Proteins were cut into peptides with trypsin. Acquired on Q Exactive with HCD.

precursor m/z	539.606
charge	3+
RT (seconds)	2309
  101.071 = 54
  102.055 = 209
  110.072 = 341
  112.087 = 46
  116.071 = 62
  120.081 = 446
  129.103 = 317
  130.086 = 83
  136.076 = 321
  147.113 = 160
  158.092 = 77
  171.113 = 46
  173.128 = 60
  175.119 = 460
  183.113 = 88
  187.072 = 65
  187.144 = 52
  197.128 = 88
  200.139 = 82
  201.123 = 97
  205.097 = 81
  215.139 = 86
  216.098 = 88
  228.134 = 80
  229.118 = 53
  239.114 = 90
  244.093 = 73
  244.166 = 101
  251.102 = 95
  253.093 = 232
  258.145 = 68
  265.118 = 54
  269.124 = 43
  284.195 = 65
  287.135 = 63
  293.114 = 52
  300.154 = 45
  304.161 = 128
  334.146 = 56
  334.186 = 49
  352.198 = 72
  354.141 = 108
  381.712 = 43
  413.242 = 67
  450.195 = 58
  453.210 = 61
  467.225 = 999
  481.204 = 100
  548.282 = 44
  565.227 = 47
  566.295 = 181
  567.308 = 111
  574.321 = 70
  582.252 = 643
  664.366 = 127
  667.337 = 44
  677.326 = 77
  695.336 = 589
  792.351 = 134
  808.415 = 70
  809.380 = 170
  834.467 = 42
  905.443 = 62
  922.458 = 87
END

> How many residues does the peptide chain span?
The peptide is 13 residues long.

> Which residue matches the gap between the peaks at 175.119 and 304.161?
A difference of 129.042 is observed; it matches glutamate (E), residue mass 129.043.

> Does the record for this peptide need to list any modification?
None.

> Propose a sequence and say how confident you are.
LTHDVELNLDYER, probability 99%

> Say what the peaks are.
ion	m/z
y1	175.119
y2	304.161
y4	582.252
y6	809.380
b2	215.139
b3	352.198
b4	467.225
b5	566.295
b6	695.336
b7	808.415
b8	922.458
y1-NH3	158.092
y2-NH3	287.135
y3-NH3	450.195
y4-NH3	565.227
y6-NH3	792.351
b2-H2O	197.128
b3-H2O	334.186
b5-H2O	548.282
b6-H2O	677.326
b8-NH3	905.443
a2	187.144
a6	667.337
int(LN-CO)	200.139
int(VE-CO)	201.123
int(LN)	228.134
int(VE)	229.118
int(TH)	239.114
int(HD)	253.093
int(YE-CO)	265.118
int(YE)	293.114
int(THD)	354.141
int(THDV)	453.210
int(HDVE)	481.204
immonium E	102.055
immonium H	110.072
immonium R-NH3	112.087
immonium Y	136.076

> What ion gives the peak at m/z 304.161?
m/z 304.161 is y2: the last 2 residues (ER), charge 1+.

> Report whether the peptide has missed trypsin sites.
None were missed.

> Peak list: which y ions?
y1, y2, y4 and y6.